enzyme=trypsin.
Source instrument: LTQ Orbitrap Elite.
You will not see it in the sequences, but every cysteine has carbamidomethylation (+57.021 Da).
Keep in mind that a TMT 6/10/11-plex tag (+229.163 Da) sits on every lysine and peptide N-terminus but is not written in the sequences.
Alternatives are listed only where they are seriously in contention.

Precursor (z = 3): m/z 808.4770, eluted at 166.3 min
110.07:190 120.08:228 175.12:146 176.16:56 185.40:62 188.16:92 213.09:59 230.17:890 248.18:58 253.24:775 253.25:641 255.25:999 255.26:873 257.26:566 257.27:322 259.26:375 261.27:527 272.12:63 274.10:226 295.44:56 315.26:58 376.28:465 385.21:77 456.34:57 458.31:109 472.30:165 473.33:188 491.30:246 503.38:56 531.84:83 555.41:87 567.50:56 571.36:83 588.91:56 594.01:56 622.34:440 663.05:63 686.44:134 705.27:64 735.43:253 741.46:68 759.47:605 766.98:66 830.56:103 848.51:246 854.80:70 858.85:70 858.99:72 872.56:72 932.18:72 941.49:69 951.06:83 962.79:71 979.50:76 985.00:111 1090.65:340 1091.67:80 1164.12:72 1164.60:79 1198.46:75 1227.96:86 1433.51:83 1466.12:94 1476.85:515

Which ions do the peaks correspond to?
376.28: y1
491.30: y2
622.34: y3
735.43: y4
848.51: y5
759.47: b3
872.56: b4
472.30: b5^2
1476.85: b10
741.46: b3-H2O
272.12: GDV internal
274.10: TGD internal
385.21: GDVL internal
120.08: imm. F
230.17: tag ion

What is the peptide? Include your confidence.
#1 KGDLAFLTGDVLIMDK, almost certain, 99%

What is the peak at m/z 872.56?
The signal at m/z 872.56 is annotated b4: the first 4 residues (KGDL), charge 1+.

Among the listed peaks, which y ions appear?
y1, y2, y3, y4 and y5.

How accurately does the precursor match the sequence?
From the calculated m/z, 808.4777, an error of -0.9 ppm follows.